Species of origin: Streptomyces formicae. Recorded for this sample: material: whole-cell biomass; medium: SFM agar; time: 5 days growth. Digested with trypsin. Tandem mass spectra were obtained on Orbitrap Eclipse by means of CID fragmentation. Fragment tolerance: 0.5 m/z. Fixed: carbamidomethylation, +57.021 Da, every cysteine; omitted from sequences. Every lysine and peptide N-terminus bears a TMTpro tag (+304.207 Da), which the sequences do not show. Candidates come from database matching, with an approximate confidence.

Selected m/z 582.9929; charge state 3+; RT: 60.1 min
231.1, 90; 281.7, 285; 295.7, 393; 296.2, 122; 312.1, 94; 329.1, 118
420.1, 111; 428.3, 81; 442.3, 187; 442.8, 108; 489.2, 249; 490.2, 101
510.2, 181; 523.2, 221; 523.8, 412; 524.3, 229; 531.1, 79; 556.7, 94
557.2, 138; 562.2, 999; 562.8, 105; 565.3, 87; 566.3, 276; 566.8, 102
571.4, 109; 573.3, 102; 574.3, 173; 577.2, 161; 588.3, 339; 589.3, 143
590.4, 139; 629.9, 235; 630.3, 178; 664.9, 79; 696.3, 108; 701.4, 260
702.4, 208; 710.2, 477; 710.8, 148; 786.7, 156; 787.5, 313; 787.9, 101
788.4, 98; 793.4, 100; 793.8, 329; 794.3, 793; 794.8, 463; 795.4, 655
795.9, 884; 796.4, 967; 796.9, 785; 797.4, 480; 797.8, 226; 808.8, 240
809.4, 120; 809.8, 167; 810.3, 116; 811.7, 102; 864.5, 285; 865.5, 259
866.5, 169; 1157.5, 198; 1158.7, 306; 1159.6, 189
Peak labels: 329.1 (y3 +PGR); 489.2 (y4 +C); 588.3 (y5 +V); 701.4 (y6 +I); 864.5 (y7 +Y); 531.1 (y9++ +PV); 1157.5 (y10 +P); 231.1 (b1++ +R); 295.7 (b2++ +E); 442.3 (b5++ +PPV); 523.8 (b6++ +Y); 629.9 (b8++ +IV); 710.2 (b9++ +C); 312.1 (y3-NH3); 573.3 (b2-NH3); 562.2 (a2); 577.2 (precursor-H2O+++); 490.2 (y4 isotope); 589.3 (y5 isotope)
Top candidate: REPPVYIVCPGR
Est. probability: 99%
Alternative assignments: n/a
Error: -0.2 ppm
Matched intensity: 30%
Protein match: Phenylalanine--tRNA ligase alpha subunit (pheS, A0A291Q3S0)
Position in protein: 208-219
Organism: Streptomyces formicae
Order not shown by the fragments: P4-V5, P10-R12